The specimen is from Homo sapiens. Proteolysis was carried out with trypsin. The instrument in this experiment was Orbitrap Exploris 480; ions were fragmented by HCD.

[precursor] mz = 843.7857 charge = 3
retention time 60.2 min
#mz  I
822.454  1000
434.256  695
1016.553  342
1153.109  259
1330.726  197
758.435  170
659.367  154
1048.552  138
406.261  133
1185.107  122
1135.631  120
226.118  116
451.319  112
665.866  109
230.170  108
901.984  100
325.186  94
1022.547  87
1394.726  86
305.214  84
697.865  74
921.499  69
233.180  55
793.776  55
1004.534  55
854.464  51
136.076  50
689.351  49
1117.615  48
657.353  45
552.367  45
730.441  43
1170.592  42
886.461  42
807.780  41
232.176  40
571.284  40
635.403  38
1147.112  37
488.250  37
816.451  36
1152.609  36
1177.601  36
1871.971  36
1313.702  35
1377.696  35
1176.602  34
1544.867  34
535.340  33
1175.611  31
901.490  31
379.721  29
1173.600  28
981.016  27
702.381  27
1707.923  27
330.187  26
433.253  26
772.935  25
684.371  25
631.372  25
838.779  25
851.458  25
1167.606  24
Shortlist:
#1 [TMTpro]-EPQVYTLPPSREEM[Oxidation]TK[TMTpro] [0.99]
Mods: a TMTpro tag on the N-terminus, oxidation on M14 and a TMTpro tag on K16; Share of listed intensity explained: 73%; Bonds covered: 9 of 15; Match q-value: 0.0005; Neutral mass: 2528.335 Da
Ions assigned:
y1 451.32
y2 552.37
y9 1394.73
y9^2+ 697.87
y12^2+ 886.46
y15^2+ 1048.55
b1 434.26
b3 659.37
b4 758.44
b5 921.50
b6 1022.55
b7 1135.63
b12^2+ 851.46
y2-17 535.34
y3-64 635.40
y9-64 1330.73
y9-17 1377.70
y9-64^2+ 665.87
y9-17^2+ 689.35
y11-64 1544.87
y12-64 1707.92
y12-64^2+ 854.46
y15-64^2+ 1016.55
b6-18 1004.53
b7-18 1117.62
a1 406.26
a3 631.37
a4 730.44
p-64^3+ 822.45
int. PQV 325.19
int. PQVY 488.25
int. PQVYTL 702.38
immonium Y 136.08
tag ion 305.21